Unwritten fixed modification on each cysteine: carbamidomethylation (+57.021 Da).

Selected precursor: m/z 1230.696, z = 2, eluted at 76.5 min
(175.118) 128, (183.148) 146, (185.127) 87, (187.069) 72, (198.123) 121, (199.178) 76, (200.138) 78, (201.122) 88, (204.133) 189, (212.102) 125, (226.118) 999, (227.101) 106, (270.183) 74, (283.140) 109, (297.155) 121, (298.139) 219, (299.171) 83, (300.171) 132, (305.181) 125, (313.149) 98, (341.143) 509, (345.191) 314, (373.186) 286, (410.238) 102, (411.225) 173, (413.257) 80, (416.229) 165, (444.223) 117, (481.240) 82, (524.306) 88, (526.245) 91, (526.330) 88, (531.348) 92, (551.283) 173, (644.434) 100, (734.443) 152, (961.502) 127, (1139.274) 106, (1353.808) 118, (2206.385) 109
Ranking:
1. ALPGAFPGGEPLPEAILWLLLTGK | 90%
Intensity explained: 13%; Bonds covered: 7 of 23; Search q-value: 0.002; Observed mass: 2459.377 Da
Explained peaks: 185.127 (b2) | 204.133 (y2) | 305.181 (y3) | 410.238 (b5) | 531.348 (y5) | 644.434 (y6) | 1353.808 (y12)

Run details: Protease for the digest: trypsin. Frag. method: HCD.